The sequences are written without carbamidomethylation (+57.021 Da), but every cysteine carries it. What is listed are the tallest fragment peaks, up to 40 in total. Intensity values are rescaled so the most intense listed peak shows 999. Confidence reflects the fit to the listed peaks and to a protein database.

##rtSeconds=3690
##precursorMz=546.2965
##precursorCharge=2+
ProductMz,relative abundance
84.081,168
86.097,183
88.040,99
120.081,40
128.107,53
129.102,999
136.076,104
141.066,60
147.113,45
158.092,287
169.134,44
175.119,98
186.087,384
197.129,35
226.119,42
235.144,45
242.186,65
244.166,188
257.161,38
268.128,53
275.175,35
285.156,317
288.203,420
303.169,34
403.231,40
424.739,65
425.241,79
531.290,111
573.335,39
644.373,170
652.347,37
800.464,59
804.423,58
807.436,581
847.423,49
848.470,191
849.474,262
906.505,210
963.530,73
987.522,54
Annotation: [(807.436, "y6"), (288.203, "y2"), (186.087, "b2"), (285.156, "b3"), (158.092, "a2"), (906.505, "y7"), (86.097, "L/I immonium"), (644.373, "y5"), (531.290, "y4"), (136.076, "Y immonium"), (88.040, "D immonium"), (175.119, "y1"), (268.128, "b3-NH3"), (403.231, "y3"), (257.161, "a3")]
Best match: NAVYLQDIR
Assignment confidence: 0.99
Mods: none
Formula: C48H78N14O15
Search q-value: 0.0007
Protein: Coatomer subunit beta (WBGene00273962, A0A2A6B6E3)
Residues: 840-848
Organism: Pristionchus pacificus
Measured neutral mass: 1090.578 Da
Likely interfering peptide: KYNLGLDIR [z=2] - y5 573.335, y7 800.464, b7 804.423, y8 963.530

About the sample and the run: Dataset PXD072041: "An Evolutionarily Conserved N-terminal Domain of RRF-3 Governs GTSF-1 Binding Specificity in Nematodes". The study covers Caenorhabditis briggsae and Pristionchus pacificus. Conditions of this sample: material: whole animals (gravid adults); genotype: wild type; treatment: IgG control (rabbit IgG); time: adult; extract: immunoprecipitation. The peptides come from proteins digested with trypsin. MS2 spectra: HCD, acquired on Q Exactive Plus.